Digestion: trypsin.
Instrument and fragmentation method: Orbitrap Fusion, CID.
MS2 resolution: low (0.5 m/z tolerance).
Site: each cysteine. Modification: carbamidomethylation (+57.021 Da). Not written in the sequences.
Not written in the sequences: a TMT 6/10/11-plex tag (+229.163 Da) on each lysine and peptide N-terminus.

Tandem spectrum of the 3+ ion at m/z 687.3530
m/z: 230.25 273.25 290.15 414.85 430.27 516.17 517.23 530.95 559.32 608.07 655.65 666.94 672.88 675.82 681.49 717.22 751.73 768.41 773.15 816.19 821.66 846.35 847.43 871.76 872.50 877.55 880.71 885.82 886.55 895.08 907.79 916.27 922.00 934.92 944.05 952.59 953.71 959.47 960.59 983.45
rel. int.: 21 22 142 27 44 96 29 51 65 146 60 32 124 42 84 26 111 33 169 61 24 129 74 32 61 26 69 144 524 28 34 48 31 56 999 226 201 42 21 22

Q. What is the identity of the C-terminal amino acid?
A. The residue is arginine (R).

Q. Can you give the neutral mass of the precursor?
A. Neutral mass: 2059.037 Da; formula: (m/z − 1.00728) × 3.

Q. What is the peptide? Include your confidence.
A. {"AEEGTELTSQLRPEDR": "99%"}

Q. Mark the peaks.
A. {"273.25": "a1", "290.15": "y2", "430.27": "b2", "516.17": "y4", "517.23": "y4 M+1", "530.95": "b8(2+)", "559.32": "b3", "608.07": "y10(2+)", "681.49": "parent-H2O(3+)", "717.22": "b5", "751.73": "y13(2+)", "768.41": "y6-NH3", "773.15": "b12(2+)", "821.66": "b13(2+)", "846.35": "b6", "847.43": "b6 M+1", "885.82": "b14(2+)", "959.47": "b7", "960.59": "b7 M+1", "983.45": "y8-NH3"}